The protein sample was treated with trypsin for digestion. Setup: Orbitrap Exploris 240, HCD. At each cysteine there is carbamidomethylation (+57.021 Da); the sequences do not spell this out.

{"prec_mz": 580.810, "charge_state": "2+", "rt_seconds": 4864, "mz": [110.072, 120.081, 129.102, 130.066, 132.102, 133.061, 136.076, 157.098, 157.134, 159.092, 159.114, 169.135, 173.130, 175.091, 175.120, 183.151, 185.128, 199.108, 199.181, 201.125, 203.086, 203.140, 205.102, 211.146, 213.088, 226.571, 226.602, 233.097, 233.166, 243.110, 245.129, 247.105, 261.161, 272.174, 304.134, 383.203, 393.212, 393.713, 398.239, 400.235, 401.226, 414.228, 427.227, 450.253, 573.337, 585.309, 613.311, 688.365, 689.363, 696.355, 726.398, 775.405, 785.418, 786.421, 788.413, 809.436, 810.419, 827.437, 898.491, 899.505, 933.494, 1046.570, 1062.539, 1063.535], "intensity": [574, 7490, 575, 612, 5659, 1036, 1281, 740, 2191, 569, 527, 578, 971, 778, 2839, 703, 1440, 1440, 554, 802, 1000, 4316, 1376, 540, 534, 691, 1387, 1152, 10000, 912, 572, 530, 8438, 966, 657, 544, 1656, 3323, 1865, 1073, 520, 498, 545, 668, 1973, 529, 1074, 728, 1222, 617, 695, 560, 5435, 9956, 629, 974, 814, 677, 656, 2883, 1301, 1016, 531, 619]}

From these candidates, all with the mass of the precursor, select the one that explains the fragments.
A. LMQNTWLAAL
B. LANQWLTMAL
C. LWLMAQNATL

It's B: LANQWLTMAL. How many b and y ions does each candidate match? 4 for A, 7 for B and 1 for C.

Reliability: 99%
Explained peaks: y1 (132.102) | y2 (203.140) | b2 (185.128) | b4 (427.227) | b5 (613.311) | b6 (726.398) | b7 (827.437) | b7-H2O (809.436) | b7-NH3 (810.419) | a2 (157.134) | W immonium (159.092)